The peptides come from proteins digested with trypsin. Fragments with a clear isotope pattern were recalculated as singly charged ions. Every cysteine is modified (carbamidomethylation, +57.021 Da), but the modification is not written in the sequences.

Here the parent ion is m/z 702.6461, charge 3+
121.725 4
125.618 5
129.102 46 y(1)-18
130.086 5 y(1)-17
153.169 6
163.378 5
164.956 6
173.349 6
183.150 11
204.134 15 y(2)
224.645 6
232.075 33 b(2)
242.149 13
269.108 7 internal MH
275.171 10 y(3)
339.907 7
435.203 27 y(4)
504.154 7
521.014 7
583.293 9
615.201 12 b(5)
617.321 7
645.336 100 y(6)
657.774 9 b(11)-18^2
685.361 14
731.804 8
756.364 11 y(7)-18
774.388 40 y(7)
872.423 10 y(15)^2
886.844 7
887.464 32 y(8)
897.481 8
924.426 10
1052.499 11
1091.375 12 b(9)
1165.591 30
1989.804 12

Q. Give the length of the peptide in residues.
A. Residues: 18.

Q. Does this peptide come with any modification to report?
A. No, none to report.

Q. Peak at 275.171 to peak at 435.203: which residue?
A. The distance between the peaks is 160.032, which fits the residue mass of cysteine (C) with carbamidomethylation, 160.031.

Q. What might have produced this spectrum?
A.
- ACMHDCTSQKLEPICAGK, secure, 99%

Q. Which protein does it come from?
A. Uncharacterized protein LOC113498246 (LOC113498246, A0A7E5W104, Trichoplusia ni), residues 37 to 54.